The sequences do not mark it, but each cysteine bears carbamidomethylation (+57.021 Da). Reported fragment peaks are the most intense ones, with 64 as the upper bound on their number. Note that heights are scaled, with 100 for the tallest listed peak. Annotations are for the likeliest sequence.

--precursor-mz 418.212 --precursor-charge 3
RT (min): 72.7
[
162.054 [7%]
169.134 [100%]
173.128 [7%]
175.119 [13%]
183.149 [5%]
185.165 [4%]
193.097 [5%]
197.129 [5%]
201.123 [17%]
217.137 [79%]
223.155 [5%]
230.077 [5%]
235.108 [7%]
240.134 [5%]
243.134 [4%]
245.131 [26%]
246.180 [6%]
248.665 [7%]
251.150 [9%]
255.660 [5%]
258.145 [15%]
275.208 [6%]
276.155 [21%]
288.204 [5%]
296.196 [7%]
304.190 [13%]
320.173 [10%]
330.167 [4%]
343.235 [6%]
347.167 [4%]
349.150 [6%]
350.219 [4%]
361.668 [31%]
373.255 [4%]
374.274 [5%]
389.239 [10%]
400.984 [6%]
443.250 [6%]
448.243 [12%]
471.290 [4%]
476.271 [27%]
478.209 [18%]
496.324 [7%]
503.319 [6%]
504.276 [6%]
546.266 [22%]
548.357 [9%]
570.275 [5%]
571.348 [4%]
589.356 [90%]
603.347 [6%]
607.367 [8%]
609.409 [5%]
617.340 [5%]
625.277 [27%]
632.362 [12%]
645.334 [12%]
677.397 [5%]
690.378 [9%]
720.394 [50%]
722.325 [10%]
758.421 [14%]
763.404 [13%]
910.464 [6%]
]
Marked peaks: {"275.208": "y2+", "374.274": "y3+", "503.319": "y4+", "570.275": "y10++", "632.362": "y5+", "763.404": "y6+", "910.464": "y7+"}
Leading candidate: LGGDFMEEVKK
Confidence in the match: 90%
Not ruled out: none in contention
Elemental formula: C55H89N13O18S | Bonds covered: 7 of 10 | Source protein: Chorismate synthase (aroC, O66493) | Residues: 376-386 | Protein's organism: Aquifex aeolicus | Neutral mass: 1251.614 Da | Order taken from the database: G2-D4
Likely co-fragmented peptide: LMLSIEK [z=2] - b2+ 245.131, y2+ 276.155, y3+ 389.239, y4+ 476.271, y5+ 589.356, y6+ 720.394

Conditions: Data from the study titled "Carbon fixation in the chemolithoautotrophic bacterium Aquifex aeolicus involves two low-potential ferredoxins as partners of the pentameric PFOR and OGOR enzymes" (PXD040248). Sampled organism(s): Aquifex aeolicus. The sample: strain: VF5; material: cells; medium: SME mineral medium with thiosulfate under H2/CO2; time: late exponential phase; extract: total protein extract (5% SDS), S-Trap digestion. Proteolysis was carried out with trypsin. Run on Q Exactive, fragmented with HCD.